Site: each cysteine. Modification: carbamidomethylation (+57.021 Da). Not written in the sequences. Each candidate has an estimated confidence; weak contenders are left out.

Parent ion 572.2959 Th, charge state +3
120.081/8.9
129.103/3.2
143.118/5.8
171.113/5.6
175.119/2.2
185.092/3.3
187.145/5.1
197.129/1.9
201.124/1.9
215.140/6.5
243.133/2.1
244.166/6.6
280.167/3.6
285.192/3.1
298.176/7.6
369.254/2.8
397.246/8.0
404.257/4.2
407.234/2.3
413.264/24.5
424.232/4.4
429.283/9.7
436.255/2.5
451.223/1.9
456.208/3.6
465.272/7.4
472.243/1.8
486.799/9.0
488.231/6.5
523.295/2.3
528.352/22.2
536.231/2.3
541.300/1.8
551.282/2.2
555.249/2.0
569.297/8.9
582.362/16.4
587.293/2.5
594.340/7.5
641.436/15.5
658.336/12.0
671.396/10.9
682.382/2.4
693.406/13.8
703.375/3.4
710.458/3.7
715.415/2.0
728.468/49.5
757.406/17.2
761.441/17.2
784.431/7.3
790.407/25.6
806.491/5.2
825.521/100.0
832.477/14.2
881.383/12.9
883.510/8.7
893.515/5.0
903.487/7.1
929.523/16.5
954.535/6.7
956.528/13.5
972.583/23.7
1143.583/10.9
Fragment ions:
  488.231 y4
  587.293 y5
  658.336 y6
  757.406 y7
  1143.583 y11
  243.133 b2
  129.103 y1-H2O
  424.232 y4-CH4SO
  594.340 y6-CH4SO
  693.406 y7-CH4SO
  806.491 y8-CH4SO
  215.140 a2
Candidates:
  ELVTEGESIVAVHGM(+15.99)K: 0.90
Calculated monoisotopic mass: 1713.8607 Da
Precursor mass error: +3.0 ppm
Share of listed intensity explained: 15%
Taxon: Toxoplasma gondii
Neutral mass: 1713.866 Da
Residues the ladder does not order: E1-L2, V3-E5, G6-I9, H13-K16
Looks chimeric with: AVFPSIVGKPK (2+), giving b2 171.113, y2 244.166, y4 429.283, y5 528.352, y6 641.436, y7 728.468, y8 825.521, y9 972.583

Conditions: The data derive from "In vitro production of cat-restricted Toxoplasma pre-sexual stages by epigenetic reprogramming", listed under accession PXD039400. The study's record names Homo sapiens and Toxoplasma gondii RH. Sample details: strain: RH AP2XII-1 mAID / AP2XI-2 mAID; material: infected human foreskin fibroblast cells; genotype: AP2XII-1 and AP2XI-2 conditional double knockdown (auxin-inducible degron); treatment: indole-3-acetic acid (AP2 depletion); time: 48 h; medium: DMEM with 10% fetal bovine serum. The protease here was trypsin. Instrument used: Q Exactive HF.